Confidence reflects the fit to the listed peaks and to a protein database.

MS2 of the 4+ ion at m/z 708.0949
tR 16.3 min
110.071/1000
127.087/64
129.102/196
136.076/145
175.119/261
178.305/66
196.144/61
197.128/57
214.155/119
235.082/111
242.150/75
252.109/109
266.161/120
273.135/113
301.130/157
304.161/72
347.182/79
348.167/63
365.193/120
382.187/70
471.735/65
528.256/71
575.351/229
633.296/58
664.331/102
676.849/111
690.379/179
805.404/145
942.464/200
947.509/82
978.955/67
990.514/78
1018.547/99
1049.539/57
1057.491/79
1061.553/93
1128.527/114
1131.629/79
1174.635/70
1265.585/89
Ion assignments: y(1) +R (175.119), y(5) (575.351), y(6) +D (690.379), y(7) +D (805.404), y(8) +H (942.464), y(8) 2+ (471.735), y(9) +D (1057.491), y(10) +A (1128.527), y(11) +H (1265.585), y(11) 2+ (633.296), b(3) +LNH (365.193), b(3)-H2O (347.182), b(3)-NH3 (348.167), internal-NH (252.109), internal-HK (266.161), internal-HY-CO (273.135), internal-HY (301.130), internal-PFH (382.187), internal-HYNI (528.256), imm H (110.071), imm Y (136.076)
Best match: LNHKPFHYNIHYHADHDDTVSIR, fairly confident, 90%
Mods: none
Intensity explained: 68%
Neutral mass: 2828.350 Da
Residues the ladder does not order: L1-H3, K4-Y12, T19-I22

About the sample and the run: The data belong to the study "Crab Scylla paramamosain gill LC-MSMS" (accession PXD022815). Sample from Scylla paramamosain. Digestion enzyme: trypsin. Measured on Orbitrap Fusion Lumos (HCD).